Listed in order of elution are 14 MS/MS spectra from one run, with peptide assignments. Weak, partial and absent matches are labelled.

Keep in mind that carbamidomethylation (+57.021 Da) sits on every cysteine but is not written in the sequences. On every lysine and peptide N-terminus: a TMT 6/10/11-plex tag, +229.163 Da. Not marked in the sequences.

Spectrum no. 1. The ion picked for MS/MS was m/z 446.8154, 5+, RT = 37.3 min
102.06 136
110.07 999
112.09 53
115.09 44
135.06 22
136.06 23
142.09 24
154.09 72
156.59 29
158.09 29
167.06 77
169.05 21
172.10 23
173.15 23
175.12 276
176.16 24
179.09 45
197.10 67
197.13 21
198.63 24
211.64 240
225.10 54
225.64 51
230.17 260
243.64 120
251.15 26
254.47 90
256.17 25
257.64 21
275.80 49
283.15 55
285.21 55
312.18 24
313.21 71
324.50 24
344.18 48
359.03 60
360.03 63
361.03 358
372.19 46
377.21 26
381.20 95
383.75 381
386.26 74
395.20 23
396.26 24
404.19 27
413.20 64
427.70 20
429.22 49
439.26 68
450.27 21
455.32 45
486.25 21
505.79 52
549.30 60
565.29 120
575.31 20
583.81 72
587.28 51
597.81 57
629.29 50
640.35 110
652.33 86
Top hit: M(ox)HDSHLS(ph)SDEPKHR
Est. probability: 75%
Also possible: M(ox)HDSHLSS(ph)DEPKHR (20%)
The fragments leave the site open.
Peak identities (first sequence): E immonium 102.06, H immonium 110.07, R-NH3 immonium 112.09, y2++ 156.59, y1-NH3 158.09, y1 175.12, int. SH-CO 197.10, int. SH 225.10, intact tag 230.17, int. HL 251.15, y4+++ 256.17, b2++ 257.64, y2 312.18, b1 377.21, y4++ 383.75, y5-H2O++ 439.26, b2-CH4SO 450.27, int. PK 455.32, y6++ 505.79, y7++ 549.30, b3-CH4SO 565.29, y8-H3PO4++ 583.81, b3 629.29, y9-H3PO4++ 640.35, b4-CH4SO 652.33

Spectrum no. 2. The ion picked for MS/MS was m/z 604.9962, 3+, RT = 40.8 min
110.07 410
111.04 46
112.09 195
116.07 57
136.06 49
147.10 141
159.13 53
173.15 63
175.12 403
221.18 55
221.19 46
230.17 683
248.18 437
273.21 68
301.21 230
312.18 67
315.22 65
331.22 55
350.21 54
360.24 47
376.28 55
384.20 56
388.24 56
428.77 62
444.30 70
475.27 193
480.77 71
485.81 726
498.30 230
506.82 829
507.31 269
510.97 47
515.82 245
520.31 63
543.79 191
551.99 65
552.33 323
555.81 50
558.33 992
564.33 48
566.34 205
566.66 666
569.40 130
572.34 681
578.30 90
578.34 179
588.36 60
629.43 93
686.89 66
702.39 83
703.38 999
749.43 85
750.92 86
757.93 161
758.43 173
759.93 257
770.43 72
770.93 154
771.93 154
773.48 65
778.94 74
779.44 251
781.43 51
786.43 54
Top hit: ASSLDTRGS(ph)PKR
Est. probability: 55%
Also possible: ASSLDT(ph)RGSPKR (45%)
The fragments leave the site open.
Peak identities (first sequence): R-NH3 immonium 112.09, y1 175.12, intact tag 230.17, a1 273.21, b1 301.21, y3++ 315.22, a2 360.24, b2 388.24, b3 475.27, b7++ 480.77, y7-H3PO4++ 506.82, b9-H3PO4++ 543.79, y8-H3PO4++ 564.33, prec-H3PO4+++ 572.34, b4 588.36, y3 629.43, b5 703.38, b6-H2O 786.43

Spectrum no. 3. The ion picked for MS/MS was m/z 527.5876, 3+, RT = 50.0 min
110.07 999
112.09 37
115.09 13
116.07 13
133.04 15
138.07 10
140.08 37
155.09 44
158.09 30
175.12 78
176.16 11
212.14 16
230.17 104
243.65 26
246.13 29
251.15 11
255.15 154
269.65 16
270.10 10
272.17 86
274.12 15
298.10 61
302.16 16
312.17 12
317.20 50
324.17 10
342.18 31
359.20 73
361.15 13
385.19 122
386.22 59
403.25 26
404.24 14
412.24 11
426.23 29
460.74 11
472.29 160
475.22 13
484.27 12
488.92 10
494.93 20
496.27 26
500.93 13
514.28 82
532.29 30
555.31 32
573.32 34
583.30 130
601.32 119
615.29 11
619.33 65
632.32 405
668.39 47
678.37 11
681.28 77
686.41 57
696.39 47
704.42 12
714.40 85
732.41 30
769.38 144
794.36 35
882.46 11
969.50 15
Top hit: SS(ph)QSLHCLSPR
Est. probability: 70%
Also possible: SSQS(ph)LHCLSPR (25%)
The fragments leave the site open.
Peak identities (first sequence): H immonium 110.07, R-NH3 immonium 112.09, C(cam) immonium 133.04, y1-NH3 158.09, y1 175.12, intact tag 230.17, int. CL-CO 246.13, int. LH 251.15, y2-NH3 255.15, int. HC-CO 270.10, y2 272.17, int. CL 274.12, int. HC 298.10, b1 317.20, y3-NH3 342.18, y3 359.20, int. CLS 361.15, y6++ 385.19, b2-H3PO4 386.22, b6-H3PO4++ 426.23, y4 472.29, b6++ 475.22, prec-H3PO4+++ 494.93, b3-H3PO4 514.28, b4-H3PO4 601.32, y5-NH3 615.29, y5 632.32, b4-H2O 681.28, b5-H3PO4 714.40, y6 769.38, b5-H2O 794.36, y7 882.46, y8 969.50

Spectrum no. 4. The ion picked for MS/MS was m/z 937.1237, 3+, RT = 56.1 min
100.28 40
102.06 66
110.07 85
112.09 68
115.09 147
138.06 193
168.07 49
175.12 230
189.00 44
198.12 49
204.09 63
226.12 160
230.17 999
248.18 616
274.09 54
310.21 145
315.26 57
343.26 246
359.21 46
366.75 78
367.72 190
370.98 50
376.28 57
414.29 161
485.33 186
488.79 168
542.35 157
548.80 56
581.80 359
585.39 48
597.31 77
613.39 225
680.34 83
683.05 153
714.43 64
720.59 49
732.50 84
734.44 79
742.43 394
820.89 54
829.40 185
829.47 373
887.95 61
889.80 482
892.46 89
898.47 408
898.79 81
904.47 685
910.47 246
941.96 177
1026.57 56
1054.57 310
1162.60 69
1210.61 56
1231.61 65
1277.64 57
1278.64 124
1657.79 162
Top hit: LAAGAESPQPASGNS(ph)PSEDDRSK
Est. probability: 90%
Also possible: LAAGAESPQPAS(ph)GNSPSEDDRSK (10%)
The fragments leave the site open.
Peak identities (first sequence): E immonium 102.06, R-NH3 immonium 112.09, int. PQ-CO 198.12, int. PQ 226.12, intact tag 230.17, y3++ 310.21, a1 315.26, b1 343.26, y4-NH3++ 359.21, y4++ 367.72, y1 376.28, b2 414.29, b3 485.33, b4 542.35, y8++ 581.80, a5 585.39, b5 613.39, a6 714.43, y4 734.44, b6 742.43, y14-H3PO4++ 829.40, b7 829.47, prec-H3PO4+++ 904.47, y16-H3PO4++ 941.96, b9 1054.57, y8 1162.60, y9-H3PO4 1231.61, y14-H3PO4 1657.79

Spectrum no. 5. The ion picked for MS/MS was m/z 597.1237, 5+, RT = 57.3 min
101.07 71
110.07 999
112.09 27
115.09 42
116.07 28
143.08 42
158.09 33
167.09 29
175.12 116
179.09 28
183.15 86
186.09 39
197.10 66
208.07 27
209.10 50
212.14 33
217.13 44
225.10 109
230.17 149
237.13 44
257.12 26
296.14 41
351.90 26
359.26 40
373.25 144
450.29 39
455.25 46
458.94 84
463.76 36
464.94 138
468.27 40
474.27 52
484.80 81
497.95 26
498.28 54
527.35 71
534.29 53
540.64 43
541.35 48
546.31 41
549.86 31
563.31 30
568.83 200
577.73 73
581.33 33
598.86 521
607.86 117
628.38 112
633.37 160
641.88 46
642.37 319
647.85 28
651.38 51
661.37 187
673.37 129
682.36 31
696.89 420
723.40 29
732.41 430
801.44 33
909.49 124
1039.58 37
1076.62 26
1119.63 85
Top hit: GTKPGS(ph)LDSHAAGQPLPRPSVSQR
Est. probability: 90%
Also possible: none in contention
Peak identities: Q immonium 101.07, H immonium 110.07, R-NH3 immonium 112.09, int. AA-CO 115.09, int. AA 143.08, y1-NH3 158.09, y1 175.12, int. GQ 186.09, int. SH-CO 197.10, int. HA 209.10, int. SH 225.10, intact tag 230.17, int. AGQ 257.12, int. SHA 296.14, b3++ 373.25, b5++ 450.29, y8-NH3++ 455.25, y8++ 463.76, b6-H3PO4++ 484.80, y15+++ 534.29, b7-H3PO4++ 541.35, y16+++ 563.31, y10++ 568.83, b7-H2O++ 581.33, b8-H3PO4++ 598.86, b9-H3PO4++ 642.37, b8++ 647.85, y12++ 661.37, y6 673.37, b9-H2O++ 682.36, y13++ 696.89, y14-H2O++ 723.40, y14++ 732.41, y8-NH3 909.49, y10-NH3 1119.63

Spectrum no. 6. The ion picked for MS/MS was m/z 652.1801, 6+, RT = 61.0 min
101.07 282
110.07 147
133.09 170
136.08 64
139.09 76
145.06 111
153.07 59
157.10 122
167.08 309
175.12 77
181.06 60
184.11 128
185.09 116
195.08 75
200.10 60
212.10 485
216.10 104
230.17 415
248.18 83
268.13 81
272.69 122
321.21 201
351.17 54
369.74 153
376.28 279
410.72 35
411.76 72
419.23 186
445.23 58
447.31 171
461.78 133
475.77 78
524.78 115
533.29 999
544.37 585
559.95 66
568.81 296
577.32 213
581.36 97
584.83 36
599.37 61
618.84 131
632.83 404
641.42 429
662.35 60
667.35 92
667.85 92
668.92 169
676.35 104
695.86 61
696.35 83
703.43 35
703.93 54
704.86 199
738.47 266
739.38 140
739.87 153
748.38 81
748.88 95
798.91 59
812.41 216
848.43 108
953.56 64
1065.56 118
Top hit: REHANIDAQSGSQAPNPSTTIS(ph)PGKSPPPAK
Est. probability: 55%
Also possible: REHANIDAQSGSQAPNPS(ph)TTISPGKSPPPAK (15%); REHANIDAQSGSQAPNPST(ph)TISPGKSPPPAK (10%); REHANIDAQSGSQAPNPSTT(ph)ISPGKSPPPAK (10%)
The fragments leave the site open.
Peak identities (first sequence): Q immonium 101.07, H immonium 110.07, int. SG 145.06, int. PS-CO 157.10, int. PS-H2O 167.08, int. PN-CO 184.11, int. PS 185.09, int. AQ 200.10, int. PN 212.10, int. QS 216.10, intact tag 230.17, y3++ 272.69, y4++ 321.21, y5++ 369.74, y1 376.28, b5-NH3++ 410.72, b5++ 419.23, y2 447.31, b6++ 475.77, b7-NH3++ 524.78, b7++ 533.29, y3 544.37, b8++ 568.81, int. PGKS 599.37, b9++ 632.83, y4 641.42, b10-H2O++ 667.35, b10-H2O++ isotope 667.85, y9++ 668.92, b10++ 676.35, b11-H2O++ 695.86, b11-NH3++ 696.35, y10-H3PO4++ 703.43, y10-H3PO4++ isotope 703.93, b11++ 704.86, y5 738.47, b12-H2O++ 739.38, b12-H2O++ isotope 739.87, b12++ 748.38, b12++ isotope 748.88, b13++ 812.41, b7 1065.56

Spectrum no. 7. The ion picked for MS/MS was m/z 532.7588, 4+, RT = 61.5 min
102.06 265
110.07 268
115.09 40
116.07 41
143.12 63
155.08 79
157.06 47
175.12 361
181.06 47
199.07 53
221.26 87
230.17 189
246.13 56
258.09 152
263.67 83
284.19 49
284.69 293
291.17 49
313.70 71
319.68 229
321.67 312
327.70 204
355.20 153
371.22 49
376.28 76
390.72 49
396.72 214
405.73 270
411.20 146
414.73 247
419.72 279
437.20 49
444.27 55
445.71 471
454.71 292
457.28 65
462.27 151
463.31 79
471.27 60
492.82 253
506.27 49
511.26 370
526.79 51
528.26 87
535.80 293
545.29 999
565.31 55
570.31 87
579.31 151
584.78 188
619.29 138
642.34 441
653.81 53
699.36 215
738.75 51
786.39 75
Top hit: RAS(ph)QSSLESSSGPPCIR
Est. probability: 95%
Also possible: none in contention
Peak identities: E immonium 102.06, int. GP 155.08, y1 175.12, intact tag 230.17, int. PC 258.09, b3-H3PO4++ 263.67, y5++ 321.67, b4-H3PO4++ 327.70, b5-H3PO4++ 371.22, b5-H2O++ 411.20, b6-H3PO4++ 414.73, b6-H2O++ 454.71, b7-H3PO4++ 471.27, b7-H2O++ 511.26, b8-H3PO4++ 535.80, y4 545.29, b9-H3PO4++ 579.31, b8++ 584.78, b9-H2O++ 619.29, y5 642.34, y6 699.36, y7 786.39

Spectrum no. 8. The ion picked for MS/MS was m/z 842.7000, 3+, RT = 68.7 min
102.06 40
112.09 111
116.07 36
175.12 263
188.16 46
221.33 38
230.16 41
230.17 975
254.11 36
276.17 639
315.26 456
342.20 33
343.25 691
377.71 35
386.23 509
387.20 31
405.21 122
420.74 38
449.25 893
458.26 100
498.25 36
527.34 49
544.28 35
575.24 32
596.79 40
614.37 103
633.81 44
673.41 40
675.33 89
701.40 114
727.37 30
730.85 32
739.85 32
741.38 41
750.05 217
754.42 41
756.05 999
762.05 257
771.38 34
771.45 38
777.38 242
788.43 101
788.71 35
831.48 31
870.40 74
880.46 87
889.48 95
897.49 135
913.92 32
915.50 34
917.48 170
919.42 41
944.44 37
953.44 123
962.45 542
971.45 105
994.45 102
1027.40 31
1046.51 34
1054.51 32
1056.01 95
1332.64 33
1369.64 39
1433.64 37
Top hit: LPSSSSEM(ox)GS(ph)QDGS(ph)PLRETR
Est. probability: 98%
Also possible: none in contention
Peak identities: E immonium 102.06, R-NH3 immonium 112.09, y1 175.12, intact tag 230.17, y2 276.17, a1 315.26, b1 343.25, y6-NH3++ 377.71, y6++ 386.23, y3-H2O 387.20, y3 405.21, y7-H3PO4++ 420.74, y8-H3PO4++ 449.25, b3 527.34, y4-NH3 544.28, b4 614.37, a5 673.41, b5 701.40, y6-NH3 754.42, y6 771.45, b6 788.43, a7 889.48, y8-H3PO4 897.49, b7 917.48, b8-H2O 1046.51, b12-H3PO4 1433.64

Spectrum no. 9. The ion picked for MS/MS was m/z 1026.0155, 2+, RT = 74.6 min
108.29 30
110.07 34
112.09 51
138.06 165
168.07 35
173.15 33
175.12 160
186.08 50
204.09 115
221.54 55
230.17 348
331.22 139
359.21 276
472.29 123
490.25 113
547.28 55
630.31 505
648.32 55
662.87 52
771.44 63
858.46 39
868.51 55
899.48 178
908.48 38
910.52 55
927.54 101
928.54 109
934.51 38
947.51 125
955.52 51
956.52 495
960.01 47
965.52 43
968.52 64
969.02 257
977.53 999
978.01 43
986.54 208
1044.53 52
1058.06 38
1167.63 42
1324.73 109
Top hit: EMGTPLADT(ph)PTRPVTR
Est. probability: 70%
Also possible: EMGTPLADTPT(ph)RPVTR (20%)
The fragments leave the site open.
Peak identities (first sequence): R-NH3 immonium 112.09, y1 175.12, intact tag 230.17, a1 331.22, b1 359.21, y4 472.29, b2 490.25, b3 547.28, b4-H2O 630.31, b4 648.32, b6 858.46, b8 1044.53

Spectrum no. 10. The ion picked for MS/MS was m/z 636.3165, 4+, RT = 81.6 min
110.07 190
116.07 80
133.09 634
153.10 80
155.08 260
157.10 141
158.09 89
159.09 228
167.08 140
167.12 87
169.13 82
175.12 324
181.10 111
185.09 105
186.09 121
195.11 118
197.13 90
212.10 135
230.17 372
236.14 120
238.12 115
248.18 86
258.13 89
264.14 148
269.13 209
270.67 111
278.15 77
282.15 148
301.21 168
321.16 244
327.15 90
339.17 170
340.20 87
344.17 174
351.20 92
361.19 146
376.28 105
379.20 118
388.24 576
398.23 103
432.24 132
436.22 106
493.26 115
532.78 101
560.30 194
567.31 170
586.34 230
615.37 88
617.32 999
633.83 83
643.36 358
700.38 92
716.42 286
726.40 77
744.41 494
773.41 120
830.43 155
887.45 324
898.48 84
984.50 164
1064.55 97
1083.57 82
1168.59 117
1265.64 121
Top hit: ASPTGTPGTT(ph)PPPSPGGGVGGAAWR
Est. probability: 80%
Also possible: ASPTGTPGT(ph)TPPPSPGGGVGGAAWR (15%)
The fragments leave the site open.
Peak identities (first sequence): int. PG 155.08, int. GV 157.10, y1-NH3 158.09, W immonium 159.09, int. SP-H2O 167.08, int. PP-CO 167.12, y1 175.12, int. SP 185.09, int. GGA 186.09, int. PP 195.11, int. PGG 212.10, intact tag 230.17, int. AW 258.13, int. PPS-H2O 264.14, int. PGGG 269.13, int. PPS 282.15, b1 301.21, int. PSPG 339.17, y2-NH3 344.17, int. PPPS 379.20, b2 388.24, y3 432.24, int. PPSPG 436.22, y5 560.30, b4 586.34, a5 615.37, y6 617.32, b5 643.36, a6 716.42, b6-H2O 726.40, b6 744.41, y8 773.41, y9 830.43, y10 887.45, b8 898.48, y11 984.50, y13 1168.59, y14 1265.64

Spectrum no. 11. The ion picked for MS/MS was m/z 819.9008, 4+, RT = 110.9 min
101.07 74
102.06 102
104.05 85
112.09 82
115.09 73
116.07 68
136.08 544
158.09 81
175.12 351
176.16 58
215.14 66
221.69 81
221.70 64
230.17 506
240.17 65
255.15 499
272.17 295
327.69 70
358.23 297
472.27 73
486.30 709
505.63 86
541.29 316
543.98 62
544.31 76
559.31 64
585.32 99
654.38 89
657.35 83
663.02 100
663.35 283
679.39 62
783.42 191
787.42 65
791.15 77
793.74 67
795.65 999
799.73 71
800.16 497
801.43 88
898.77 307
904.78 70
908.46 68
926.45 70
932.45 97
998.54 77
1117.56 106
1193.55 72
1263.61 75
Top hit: QNS(ph)LEYMDQNDDRLKSEADTLPR
Est. probability: 80%
Also possible: QNSLEY(ph)MDQNDDRLKSEADTLPR (15%)
The fragments leave the site open.
Peak identities (first sequence): Q immonium 101.07, E immonium 102.06, M immonium 104.05, R-NH3 immonium 112.09, Y immonium 136.08, y1-NH3 158.09, y1 175.12, int. TL 215.14, intact tag 230.17, y2-NH3 255.15, y2 272.17, b1 358.23, b2 472.27, y4 486.30, y11+++ 505.63, b3-H3PO4 541.29, y12+++ 543.98, y12+++ isotope 544.31, b4-H3PO4 654.38, y15+++ 663.02, b5-H3PO4 783.42

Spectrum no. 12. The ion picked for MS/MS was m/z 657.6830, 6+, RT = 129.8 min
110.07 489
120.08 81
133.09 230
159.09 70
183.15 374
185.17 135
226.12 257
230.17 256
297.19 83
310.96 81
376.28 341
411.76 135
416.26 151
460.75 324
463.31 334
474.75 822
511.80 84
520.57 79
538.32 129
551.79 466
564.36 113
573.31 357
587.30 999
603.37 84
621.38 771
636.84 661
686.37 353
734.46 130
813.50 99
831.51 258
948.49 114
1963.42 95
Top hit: RAS(ph)AGPVPGAVVIAEGLHPSLPSPTGNST(ph)PLGTSK
Est. probability: 30%
Also possible: RAS(ph)AGPVPGAVVIAEGLHPSLPS(ph)PTGNSTPLGTSK (30%); RAS(ph)AGPVPGAVVIAEGLHPS(ph)LPSPTGNSTPLGTSK (10%); RAS(ph)AGPVPGAVVIAEGLHPSLPSPTGNS(ph)TPLGTSK (10%); another sequence or form (20%)
The fragments leave the site open.
Peak identities (first sequence): H immonium 110.07, int. AGP 226.12, intact tag 230.17, y1 376.28, y6++ 416.26, y2 463.31, b7++ 474.75, b10-H3PO4++ 538.32, b9++ 551.79, y3 564.36, b10++ 587.30, y4-H2O 603.37, y4 621.38, b11++ 636.84, b12++ 686.37, y5 734.46, y6-H2O 813.50, y6 831.51, b7 948.49

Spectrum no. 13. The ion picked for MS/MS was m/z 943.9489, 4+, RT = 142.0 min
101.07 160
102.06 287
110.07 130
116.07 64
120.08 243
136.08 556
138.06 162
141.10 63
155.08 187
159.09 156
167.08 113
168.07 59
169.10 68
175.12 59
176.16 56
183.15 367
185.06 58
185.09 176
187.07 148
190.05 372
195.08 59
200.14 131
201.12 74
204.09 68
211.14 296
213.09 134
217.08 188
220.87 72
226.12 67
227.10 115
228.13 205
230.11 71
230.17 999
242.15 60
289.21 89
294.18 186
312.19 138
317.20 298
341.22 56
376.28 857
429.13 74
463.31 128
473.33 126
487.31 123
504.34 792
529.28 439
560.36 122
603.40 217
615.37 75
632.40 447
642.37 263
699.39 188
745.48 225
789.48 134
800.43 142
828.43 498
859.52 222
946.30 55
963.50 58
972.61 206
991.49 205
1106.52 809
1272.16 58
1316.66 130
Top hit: SPDLGEYDPLTQADS(ph)DESEDDLVLNLQQK
Est. probability: 40%
Also possible: SPDLGEYDPLTQADSDES(ph)EDDLVLNLQQK (40%); SPDLGEYDPLT(ph)QADSDESEDDLVLNLQQK (20%)
The fragments leave the site open.
Peak identities (first sequence): Q immonium 101.07, E immonium 102.06, Y immonium 136.08, int. PL-CO 183.15, int. PD-CO 185.09, int. GE 187.07, int. LN-CO 200.14, int. PL 211.14, int. PD 213.09, int. ES 217.08, int. LN 228.13, int. TQ 230.11, intact tag 230.17, int. LQ 242.15, a1 289.21, int. PLT-H2O 294.18, int. PLT 312.19, b1 317.20, int. LNL 341.22, y1 376.28, y2-NH3 487.31, y2 504.34, b3 529.28, y3-NH3 615.37, y3 632.40, b4 642.37, b5 699.39, y4 745.48, a6 800.43, b6 828.43, y5 859.52, a7 963.50, y6 972.61, b7 991.49, b8 1106.52, b10 1316.66

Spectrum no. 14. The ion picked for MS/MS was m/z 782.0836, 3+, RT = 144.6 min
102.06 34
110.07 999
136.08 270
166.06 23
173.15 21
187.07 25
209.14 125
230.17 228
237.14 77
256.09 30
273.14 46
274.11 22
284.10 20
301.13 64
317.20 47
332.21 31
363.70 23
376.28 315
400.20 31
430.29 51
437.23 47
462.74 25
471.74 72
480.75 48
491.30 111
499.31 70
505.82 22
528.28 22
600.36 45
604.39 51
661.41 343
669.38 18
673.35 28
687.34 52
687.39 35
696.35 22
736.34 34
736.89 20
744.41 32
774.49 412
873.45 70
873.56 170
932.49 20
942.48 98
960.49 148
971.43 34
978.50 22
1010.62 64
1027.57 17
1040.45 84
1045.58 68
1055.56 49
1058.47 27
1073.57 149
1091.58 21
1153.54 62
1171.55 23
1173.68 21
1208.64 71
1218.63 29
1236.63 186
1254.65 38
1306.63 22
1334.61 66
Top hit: SLS(ph)TSGESLYHVLGLDK
Est. probability: 75%
Also possible: SLST(ph)SGESLYHVLGLDK (10%); SLSTS(ph)GESLYHVLGLDK (10%)
The fragments leave the site open.
Peak identities (first sequence): E immonium 102.06, H immonium 110.07, Y immonium 136.08, int. GE 187.07, int. HV-CO 209.14, intact tag 230.17, int. HV 237.14, int. SGE-H2O 256.09, int. YH-CO 273.14, int. SGE 274.11, int. YH 301.13, b1 317.20, y1 376.28, int. YHV 400.20, b2 430.29, y2 491.30, b3-H3PO4 499.31, y7++ 505.82, b4-H3PO4 600.36, y3 604.39, y4 661.41, b11++ 736.34, b12-H3PO4++ 736.89, b6-H3PO4 744.41, y5 774.49, b7-H3PO4 873.45, y6 873.56, b8-H3PO4 960.49, b7 971.43, y7 1010.62, b8-H2O 1040.45, b8 1058.47, b9-H3PO4 1073.57, b9-H2O 1153.54, b9 1171.55, y8 1173.68, b10-H3PO4 1236.63, b10 1334.61

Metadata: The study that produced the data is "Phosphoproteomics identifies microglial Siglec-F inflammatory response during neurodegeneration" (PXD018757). The sample was sourced from Mus musculus. Sample details: method: TMT labelled, phosphopeptide enrichment, LC-MS/MS. Protease used: trypsin. Frag. method: HCD.